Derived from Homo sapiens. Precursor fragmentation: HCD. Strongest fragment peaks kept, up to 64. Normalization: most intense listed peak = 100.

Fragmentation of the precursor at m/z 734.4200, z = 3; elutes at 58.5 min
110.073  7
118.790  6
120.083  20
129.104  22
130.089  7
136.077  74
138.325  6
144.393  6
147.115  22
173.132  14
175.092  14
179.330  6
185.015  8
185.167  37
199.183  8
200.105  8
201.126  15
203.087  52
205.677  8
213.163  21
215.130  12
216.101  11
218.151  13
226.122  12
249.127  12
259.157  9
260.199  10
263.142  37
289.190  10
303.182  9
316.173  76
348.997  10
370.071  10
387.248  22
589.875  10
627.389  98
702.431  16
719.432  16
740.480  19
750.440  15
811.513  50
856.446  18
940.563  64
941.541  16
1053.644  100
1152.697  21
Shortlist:
#1 KYGDAAKMALVLEALPQIAAK [fairly confident]
Bonds covered: 9 of 20
From protein: Flotillin-2 (FLOT2, Q14254)
Location: 350-370
Residues the ladder does not order: K1-L10, P16-I18
Fragment matches:
y10 1053.644
y6 627.389
internal MAL 316.173
immonium Y 136.077
y9 940.563
internal MA 203.087
y8 811.513
internal LV-CO 185.167
y1 147.115
y1-H2O 129.104
internal LV 213.163
y11 1152.697
y7 740.480
y2-NH3 201.126
internal MA-CO 175.092
y2 218.151
internal PQ 226.122
y3 289.190
y1-NH3 130.089